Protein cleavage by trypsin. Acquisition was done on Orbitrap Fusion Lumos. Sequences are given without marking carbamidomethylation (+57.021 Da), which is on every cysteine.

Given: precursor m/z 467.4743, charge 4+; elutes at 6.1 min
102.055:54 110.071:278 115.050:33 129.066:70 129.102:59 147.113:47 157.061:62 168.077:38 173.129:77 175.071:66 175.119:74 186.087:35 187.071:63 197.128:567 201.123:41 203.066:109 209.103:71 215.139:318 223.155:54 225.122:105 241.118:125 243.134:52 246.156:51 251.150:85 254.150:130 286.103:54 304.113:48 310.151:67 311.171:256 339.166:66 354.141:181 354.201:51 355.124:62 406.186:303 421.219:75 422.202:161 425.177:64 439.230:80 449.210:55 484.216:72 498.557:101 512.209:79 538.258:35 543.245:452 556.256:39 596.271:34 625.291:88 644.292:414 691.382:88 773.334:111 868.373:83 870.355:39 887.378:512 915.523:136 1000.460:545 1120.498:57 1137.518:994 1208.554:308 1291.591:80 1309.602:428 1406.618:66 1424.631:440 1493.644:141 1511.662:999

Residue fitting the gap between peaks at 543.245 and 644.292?
A residue mass of 101.048, that of threonine (T), matches the observed gap of 101.047.

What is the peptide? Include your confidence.
ELLSDTAHLNETHCAR
Reliability: 99%
Runners-up: nothing close

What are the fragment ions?
y1 (175.119); y2 (246.156); y3 (406.186); y4 (543.245); y5 (644.292); y6 (773.334); y7 (887.378); y8 (1000.460); y9 (1137.518); y10 (1208.554); y11 (1309.602); y12 (1424.631); y13 (1511.662); b2 (243.134); y7-NH3 (870.355); y9-NH3 (1120.498); y10-NH3++ (596.271); y11-H2O (1291.591); y12-H2O (1406.618); y13-H2O (1493.644); b2-H2O (225.122); a1 (102.055); a2 (215.139); int. LS-CO (173.129); int. SD-CO (175.071); int. LS (201.123); int. SD (203.066); int. AH (209.103); int. HL-CO (223.155); int. HL (251.150); int. SDT-H2O (286.103); int. SDT (304.113); int. TAH (310.151); int. DTAH (425.177); imm H (110.071)